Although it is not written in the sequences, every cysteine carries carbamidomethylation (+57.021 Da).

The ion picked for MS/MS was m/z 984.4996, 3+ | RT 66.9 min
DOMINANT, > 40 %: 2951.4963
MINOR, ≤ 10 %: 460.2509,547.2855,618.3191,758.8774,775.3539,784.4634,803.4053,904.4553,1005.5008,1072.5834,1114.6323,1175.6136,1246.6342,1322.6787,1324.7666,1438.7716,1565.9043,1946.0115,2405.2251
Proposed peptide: RNPDITYIVSDNQIFGLTTGQASPTSR
Probability correct: 90%
Modifications: none | Elemental formula: C127H203N37O44 | Mass error: -0.5 ppm | Bonds covered: 10 of 26 | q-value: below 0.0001 | Protein match: 2-oxoacid ferredoxin oxidoreductase subunit beta (CPM_0253, A0A1N5SMA6) | Location: 109-135 | Measured neutral mass: 2950.477 Da | Order not fixed by the main ion series: R1-V9, S10-Q13, G16-L17, G20-Q21, P24-R27
Labelled peaks: 460.2509 is y4 | 547.2855 is y5 | 618.3191 is y6 | 758.8774 is b13++ | 803.4053 is y8 | 904.4553 is y9 | 1005.5008 is y10 | 1072.5834 is b9 | 1175.6136 is y12 | 1246.6342 is b23++ | 1322.6787 is y13 | 2405.2251 is b22 | 2951.4963 is precursor

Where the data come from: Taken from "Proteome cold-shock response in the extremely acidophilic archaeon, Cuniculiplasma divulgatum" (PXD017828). The sample was prepared from Cuniculiplasma divulgatum. The sample: strain: S5 (JCM 30642T); material: cells; medium: modified DSMZ medium 88. For digestion, trypsin was used.